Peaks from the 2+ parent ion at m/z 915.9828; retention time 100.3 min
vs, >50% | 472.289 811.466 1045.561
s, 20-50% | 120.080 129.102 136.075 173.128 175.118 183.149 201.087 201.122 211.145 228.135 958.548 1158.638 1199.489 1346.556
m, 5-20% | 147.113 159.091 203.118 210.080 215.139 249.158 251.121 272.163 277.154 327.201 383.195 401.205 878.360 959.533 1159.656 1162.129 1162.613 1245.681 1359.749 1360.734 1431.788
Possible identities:
1. SLAEANSLSFPLEPLSR	99%
Molecular formula: C81H131N21O27
Calculated mass: 1829.9523 Da
Precursor mass error: -0.7 ppm
Intensity explained: 61%
Observed mass: 1829.951 Da
Residues whose order the peaks leave open: S1-L2, P11-E13, P14-S16
Peaks accounted for:
- F immonium, 120.080
- a2+, 173.128
- y1+, 175.118
- int. PL-CO, 183.149
- int. AE, 201.087
- b2+, 201.122
- int. PL, 211.145
- b3+, 272.163
- b4-H2O+, 383.195
- b4+, 401.205
- y4+, 472.289
- y7+, 811.466
- y8+, 958.548
- y9+, 1045.561
- y10+, 1158.638
- y11+, 1245.681
- y12+, 1359.749

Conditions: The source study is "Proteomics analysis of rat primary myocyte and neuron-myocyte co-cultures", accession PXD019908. Sampled organism(s): Rattus norvegicus. Protein cleavage by trypsin. The instrument in this experiment was Q Exactive.